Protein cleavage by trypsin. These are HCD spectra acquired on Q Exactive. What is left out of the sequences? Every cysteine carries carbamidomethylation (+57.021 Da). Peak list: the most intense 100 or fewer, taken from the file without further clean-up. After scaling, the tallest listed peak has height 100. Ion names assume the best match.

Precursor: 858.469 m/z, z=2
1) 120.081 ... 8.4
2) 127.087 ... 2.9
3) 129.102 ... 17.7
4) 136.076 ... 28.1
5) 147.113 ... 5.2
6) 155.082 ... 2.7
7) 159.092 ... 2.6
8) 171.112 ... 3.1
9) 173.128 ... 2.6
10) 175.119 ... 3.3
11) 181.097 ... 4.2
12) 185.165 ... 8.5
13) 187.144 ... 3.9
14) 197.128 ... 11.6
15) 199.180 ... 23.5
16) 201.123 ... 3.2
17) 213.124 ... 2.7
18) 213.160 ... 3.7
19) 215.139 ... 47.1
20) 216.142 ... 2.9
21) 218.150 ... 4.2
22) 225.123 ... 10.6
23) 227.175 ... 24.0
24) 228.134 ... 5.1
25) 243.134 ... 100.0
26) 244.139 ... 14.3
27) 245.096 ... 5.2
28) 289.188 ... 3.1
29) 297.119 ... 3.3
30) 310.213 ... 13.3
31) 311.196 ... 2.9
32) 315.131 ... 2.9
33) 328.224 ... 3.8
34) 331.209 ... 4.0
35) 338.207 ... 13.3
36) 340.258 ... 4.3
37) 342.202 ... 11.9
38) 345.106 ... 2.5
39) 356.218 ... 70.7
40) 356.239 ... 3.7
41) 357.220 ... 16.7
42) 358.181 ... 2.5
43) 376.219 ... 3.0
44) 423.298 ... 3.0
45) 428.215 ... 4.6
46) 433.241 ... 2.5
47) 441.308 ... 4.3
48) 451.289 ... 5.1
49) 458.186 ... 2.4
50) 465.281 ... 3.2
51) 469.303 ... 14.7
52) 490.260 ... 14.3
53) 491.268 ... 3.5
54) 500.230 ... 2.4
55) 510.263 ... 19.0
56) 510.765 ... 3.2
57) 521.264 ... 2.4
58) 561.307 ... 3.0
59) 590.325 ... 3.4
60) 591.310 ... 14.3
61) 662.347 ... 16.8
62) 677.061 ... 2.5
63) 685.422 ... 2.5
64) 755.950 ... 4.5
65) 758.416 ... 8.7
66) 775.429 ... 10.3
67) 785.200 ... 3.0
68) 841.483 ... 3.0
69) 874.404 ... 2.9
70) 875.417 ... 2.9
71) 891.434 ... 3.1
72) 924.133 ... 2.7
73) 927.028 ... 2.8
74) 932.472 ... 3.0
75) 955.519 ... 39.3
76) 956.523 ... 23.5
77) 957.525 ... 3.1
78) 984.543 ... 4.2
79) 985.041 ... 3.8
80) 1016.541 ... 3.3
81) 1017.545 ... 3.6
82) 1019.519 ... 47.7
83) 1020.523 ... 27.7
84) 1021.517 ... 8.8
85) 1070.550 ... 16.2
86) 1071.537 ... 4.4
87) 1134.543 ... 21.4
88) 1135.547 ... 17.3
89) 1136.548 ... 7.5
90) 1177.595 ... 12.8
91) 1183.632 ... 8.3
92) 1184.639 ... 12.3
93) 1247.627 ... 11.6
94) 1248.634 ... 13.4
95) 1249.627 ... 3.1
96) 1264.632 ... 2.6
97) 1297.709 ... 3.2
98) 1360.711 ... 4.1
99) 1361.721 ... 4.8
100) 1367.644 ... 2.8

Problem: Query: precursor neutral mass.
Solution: 1714.923 Da, from (m/z − 1.00728) × 2.

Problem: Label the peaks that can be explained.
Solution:
- y1 +K, 147.113
- y2 +A, 218.150
- y3 +A, 289.188
- y4 +S, 376.219
- y5 +G, 433.241
- y6 +G, 490.260
- y7 +T, 591.310
- y8 +A, 662.347
- y9 +L, 775.429
- y11 +PM[+15.9949], 1019.519
- y11++, 510.263
- y12 +D, 1134.543
- y13 +L, 1247.627
- y14 +I, 1360.711
- b2 +EL, 243.134
- b3 +I, 356.218
- b4 +I, 469.303
- y1-H2O, 129.102
- y2-NH3, 201.123
- y11-CH4SO, 955.519
- y12-CH4SO, 1070.550
- y13-CH4SO, 1183.632
- b2-H2O, 225.123
- b3-H2O, 338.207
- b4-H2O, 451.289
- a2, 215.139
- a3, 328.224
- a4, 441.308
- int(LI-CO), 199.180
- int(LI), 227.175
- int(PM[+15.9949]), 245.096
- int(LII), 340.258
- int(ILD), 342.202
- int(PM[+15.9949]L), 358.181
- a2 M+1, 216.142
- b2 M+1, 244.139
- b3 M+1, 357.220
- y6 M+1, 491.268
- y11++ M+1, 510.765
- y11-CH4SO M+1, 956.523
- y11-CH4SO M+2, 957.525
- y11 M+1, 1020.523
- y12 M+1, 1135.547
- y12 M+2, 1136.548
- y13 M+1, 1248.634
- y13 M+2, 1249.627
- y14 M+1, 1361.721

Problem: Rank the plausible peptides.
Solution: ELIILDPM[+15.9949]LATGGSAAK
Posterior probability: 99%

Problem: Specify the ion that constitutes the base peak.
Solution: The peak at m/z 243.134 is b2: the first 2 residues (EL), charge 1+.